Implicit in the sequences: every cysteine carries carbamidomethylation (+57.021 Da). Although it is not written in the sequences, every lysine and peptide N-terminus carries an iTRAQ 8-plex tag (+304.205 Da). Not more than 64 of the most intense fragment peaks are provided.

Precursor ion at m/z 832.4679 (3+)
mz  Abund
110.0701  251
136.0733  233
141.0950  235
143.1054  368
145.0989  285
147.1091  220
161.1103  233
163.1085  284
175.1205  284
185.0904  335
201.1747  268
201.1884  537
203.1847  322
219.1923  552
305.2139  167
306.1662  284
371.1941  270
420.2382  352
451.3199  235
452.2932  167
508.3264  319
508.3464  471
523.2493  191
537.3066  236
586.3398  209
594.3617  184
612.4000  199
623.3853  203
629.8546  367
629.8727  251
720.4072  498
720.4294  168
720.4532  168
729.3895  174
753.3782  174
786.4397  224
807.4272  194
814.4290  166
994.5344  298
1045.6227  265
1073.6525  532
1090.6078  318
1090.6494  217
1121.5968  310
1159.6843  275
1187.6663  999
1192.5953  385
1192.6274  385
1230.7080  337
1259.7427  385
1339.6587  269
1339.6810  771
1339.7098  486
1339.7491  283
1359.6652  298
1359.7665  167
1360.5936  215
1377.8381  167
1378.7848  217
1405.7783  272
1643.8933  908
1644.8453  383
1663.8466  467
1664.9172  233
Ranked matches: {"RLTLGGGNNAFPSVSPDGK": 0.90}
Formula: C95[13C]14H179N31[15N]2O33
Theoretical neutral mass: 2494.3753 Da
Precursor mass error: +2.6 ppm
Intensity explained: 22%
Cleavages seen: 7 of 18
Observed mass: 2494.382 Da
Matched peaks: 305.2139 [tag ion]; 451.3199 [y1]; 508.3464 [y2]; 629.8546 [b10(2+)]; 720.4294 [y4]; 786.4397 [b13-H2O(2+)]; 994.5344 [b17(2+)]; 1073.6525 [b8]; 1090.6078 [y8]; 1159.6843 [a9]; 1187.6663 [b9]; 1405.7783 [b11]

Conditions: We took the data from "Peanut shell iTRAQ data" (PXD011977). The sample under study is from Arachis hypogaea. Conditions of this sample: run type: fraction series; material: shell; extract: high-pH reversed-phase peptide fraction; itraq channels: mixed treatment conditions. The enzyme used for digestion was trypsin. Measurements were performed with TripleTOF 5600 as the instrument.